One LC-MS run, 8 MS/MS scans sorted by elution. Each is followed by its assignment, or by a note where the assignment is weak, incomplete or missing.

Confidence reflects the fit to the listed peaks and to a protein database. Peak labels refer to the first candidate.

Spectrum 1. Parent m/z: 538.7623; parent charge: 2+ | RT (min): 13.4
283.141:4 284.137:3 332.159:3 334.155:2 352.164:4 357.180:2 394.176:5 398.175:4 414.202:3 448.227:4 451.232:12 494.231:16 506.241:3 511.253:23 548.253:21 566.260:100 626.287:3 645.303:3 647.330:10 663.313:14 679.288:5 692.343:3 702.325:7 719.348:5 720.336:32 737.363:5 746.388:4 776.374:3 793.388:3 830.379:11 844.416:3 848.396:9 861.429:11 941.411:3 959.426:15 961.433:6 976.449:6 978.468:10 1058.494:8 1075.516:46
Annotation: {"y3 +QQ[Ammonia-loss]V": 357.180, "y4 +G": 414.202, "y5 +P": 511.253, "y6 +D": 626.287, "b3 +HVD": 352.164, "b4 +V": 451.232, "b5 +D": 566.260, "b6 +P": 663.313, "b6++": 332.159, "b7 +G": 720.336, "b8 +Q": 848.396, "b9 +Q[Ammonia-loss]": 959.426, "y5-NH3": 494.231, "b3-H2O": 334.155, "b5-H2O": 548.253, "b6-H2O": 645.303, "b7-H2O": 702.325, "b8-H2O": 830.379, "b9-H2O": 941.411, "a7": 692.343, "int(PGQ)": 283.141, "int(PGQQ[Ammonia-loss])": 394.176}
Call: HVDVDPGQQ[Ammonia-loss]V [40%]

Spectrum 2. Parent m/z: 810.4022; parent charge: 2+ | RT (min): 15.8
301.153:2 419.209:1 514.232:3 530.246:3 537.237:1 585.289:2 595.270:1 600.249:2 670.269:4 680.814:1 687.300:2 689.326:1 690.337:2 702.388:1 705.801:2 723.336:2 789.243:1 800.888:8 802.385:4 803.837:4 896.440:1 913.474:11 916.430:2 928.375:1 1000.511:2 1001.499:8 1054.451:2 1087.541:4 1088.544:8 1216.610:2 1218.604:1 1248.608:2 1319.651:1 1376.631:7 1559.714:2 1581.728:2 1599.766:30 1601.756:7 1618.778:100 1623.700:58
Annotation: {"y6": 702.388, "y8 +PN": 913.474, "y9 +S": 1000.511, "y10 +S": 1087.541, "b4": 530.246, "y8-NH3": 896.440, "b5-NH3": 600.249, "y10 isotope": 1088.544}
Call: QLC[Carbamidomethyl]QSSPNGEEVLR with an M+3 precursor [80%]

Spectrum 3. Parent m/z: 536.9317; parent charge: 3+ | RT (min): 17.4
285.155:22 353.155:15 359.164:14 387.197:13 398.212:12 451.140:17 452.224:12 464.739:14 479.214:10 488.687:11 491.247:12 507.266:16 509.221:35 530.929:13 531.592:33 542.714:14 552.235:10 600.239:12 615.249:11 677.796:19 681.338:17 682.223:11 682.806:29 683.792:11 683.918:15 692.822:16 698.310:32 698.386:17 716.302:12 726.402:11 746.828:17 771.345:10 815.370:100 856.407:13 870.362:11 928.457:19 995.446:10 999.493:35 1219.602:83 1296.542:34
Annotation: {"y4": 452.224, "y7 +ATG": 681.338, "b5": 615.249, "b6 +T": 716.302, "b7 +V": 815.370, "b8 +L": 928.457, "b8++": 464.739, "b9 +A": 999.493, "b9-H2O++": 491.247, "prec-H2O+++": 530.929, "int(HTN)": 353.155}
Call: FHTNN[Deamidated]TVLATGGYGR [35%]; alternatively FHTN[Deamidated]NTVLATGGYGR [25%]
The fragments leave the site open.

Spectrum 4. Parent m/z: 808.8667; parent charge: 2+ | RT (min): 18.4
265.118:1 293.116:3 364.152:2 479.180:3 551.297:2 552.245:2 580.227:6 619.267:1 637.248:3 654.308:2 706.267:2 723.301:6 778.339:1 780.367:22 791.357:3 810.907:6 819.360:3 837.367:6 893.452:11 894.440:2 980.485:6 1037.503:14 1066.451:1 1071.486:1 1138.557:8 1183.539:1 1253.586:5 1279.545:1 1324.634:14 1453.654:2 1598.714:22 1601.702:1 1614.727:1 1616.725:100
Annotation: {"y4": 551.297, "y7 +GGN[Deamidated]": 780.367, "y8 +L": 893.452, "y9 +S": 980.485, "y10 +G": 1037.503, "y11 +T": 1138.557, "y12 +D": 1253.586, "y13 +A": 1324.634, "y14 +E": 1453.654, "b2 +YE": 293.116, "b3 +A": 364.152, "b4 +D": 479.180, "b5 +T": 580.227, "b6 +G": 637.248, "b8 +SL": 837.367, "b11 +GGN[Deamidated]": 1066.451, "b13 +NV": 1279.545, "y13-NH3++": 654.308, "b7-H2O": 706.267, "b8-H2O": 819.360, "a2": 265.118, "prec": 1616.725}
Call: YEADTGSLGGN[Deamidated]NVYR [95%]
Theoretical neutral mass: 1615.7114 Da | Precursor mass error: +4.6 ppm

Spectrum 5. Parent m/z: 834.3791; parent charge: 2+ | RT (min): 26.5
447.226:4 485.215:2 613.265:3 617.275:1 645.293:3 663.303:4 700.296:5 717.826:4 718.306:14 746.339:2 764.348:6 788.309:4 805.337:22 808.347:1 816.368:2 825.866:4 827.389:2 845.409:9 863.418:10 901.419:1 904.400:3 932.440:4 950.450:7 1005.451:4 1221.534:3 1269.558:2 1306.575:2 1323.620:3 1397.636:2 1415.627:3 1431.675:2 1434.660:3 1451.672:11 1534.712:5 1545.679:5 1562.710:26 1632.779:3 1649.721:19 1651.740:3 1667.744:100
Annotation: no assignments
Call: no peptide assigned

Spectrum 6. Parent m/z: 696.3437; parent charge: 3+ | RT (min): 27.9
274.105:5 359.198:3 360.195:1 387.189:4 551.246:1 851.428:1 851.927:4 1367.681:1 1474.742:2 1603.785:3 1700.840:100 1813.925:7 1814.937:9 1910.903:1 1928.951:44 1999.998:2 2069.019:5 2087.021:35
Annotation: {"y12": 1474.742, "y13 +E": 1603.785, "y14 +P": 1700.840, "y15 +L": 1813.925, "y16 +D": 1928.951, "y17 +A": 1999.998, "b3 +SAD": 274.105, "b4 +L": 387.189, "b12": 1367.681, "prec": 2087.021, "y15 isotope": 1814.937}
Call: SADLPEELRLNEQ[Deamidated]ETVDK [65%]; alternatively SADLPEELRLN[Deamidated]EQETVDK [15%]
The fragments leave the site open.

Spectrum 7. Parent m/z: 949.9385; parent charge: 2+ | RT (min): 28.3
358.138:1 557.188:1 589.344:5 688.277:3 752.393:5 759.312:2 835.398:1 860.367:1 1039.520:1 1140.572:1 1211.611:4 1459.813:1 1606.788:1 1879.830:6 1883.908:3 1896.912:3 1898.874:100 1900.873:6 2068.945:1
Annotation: {"y5": 589.344, "y6 +Y": 752.393, "y9 +DAT": 1039.520, "y10 +T": 1140.572, "y11 +A": 1211.611, "y15++": 835.398, "b3 +N[Deamidated]NQ": 358.138, "b6 +C[Carbamidomethyl]GI": 688.277, "b7 +A": 759.312, "b8 +T": 860.367, "b5-H2O": 557.188, "prec": 1898.874}
Call: N[Deamidated]NQC[Carbamidomethyl]GIATDATYPIMTK [45%]; alternatively NN[Deamidated]QC[Carbamidomethyl]GIATDATYPIMTK [35%]; alternatively NNQ[Deamidated]C[Carbamidomethyl]GIATDATYPIMTK [10%]
The fragments leave the site open.

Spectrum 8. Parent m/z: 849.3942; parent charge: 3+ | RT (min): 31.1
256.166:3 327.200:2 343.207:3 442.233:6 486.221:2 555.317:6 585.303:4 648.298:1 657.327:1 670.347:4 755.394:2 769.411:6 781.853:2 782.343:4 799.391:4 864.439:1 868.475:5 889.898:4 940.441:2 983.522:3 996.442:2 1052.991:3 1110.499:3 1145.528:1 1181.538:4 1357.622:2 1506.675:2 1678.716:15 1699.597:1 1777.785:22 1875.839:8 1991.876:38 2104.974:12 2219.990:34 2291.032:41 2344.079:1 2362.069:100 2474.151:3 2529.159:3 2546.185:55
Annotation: {"y7": 864.439, "y13": 1506.675, "y14++ +G": 782.343, "y15 +D": 1678.716, "y16 +V": 1777.785, "y18 +DV": 1991.876, "y18++": 996.442, "y19 +I": 2104.974, "y19++": 1052.991, "y20 +D": 2219.990, "y20++": 1110.499, "y21 +A": 2291.032, "y22 +A": 2362.069, "y22++": 1181.538, "b3 +AIA": 256.166, "b4 +A": 327.200, "b5 +D": 442.233, "b6 +I": 555.317, "b7 +D": 670.347, "b8 +V": 769.411, "b9 +V": 868.475, "b10 +D": 983.522, "y22-H2O": 2344.079, "prec": 2546.185}
Call: AIAADIDVVDGPN[Deamidated]DEGEMFERPGK [70%]

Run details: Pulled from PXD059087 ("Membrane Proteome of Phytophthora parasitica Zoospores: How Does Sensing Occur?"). Material from Phytophthora nicotianae was analysed. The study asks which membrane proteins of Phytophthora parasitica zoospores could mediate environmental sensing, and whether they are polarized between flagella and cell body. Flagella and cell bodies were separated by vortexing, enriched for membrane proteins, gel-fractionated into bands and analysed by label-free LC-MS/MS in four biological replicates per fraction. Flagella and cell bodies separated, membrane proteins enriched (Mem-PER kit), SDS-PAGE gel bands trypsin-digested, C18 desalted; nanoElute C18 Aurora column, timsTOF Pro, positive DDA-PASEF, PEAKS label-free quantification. Sample conditions: material: zoospore flagella membrane fraction; time: zoospore stage; medium: V8 liquid medium, then 2% water agar for 7 days, zoospores released in water; extract: membrane-enriched (Mem-PER), SDS-PAGE gel band in-gel tryptic digest. The proteins had been digested by trypsin. MS instrument: timsTOF Pro.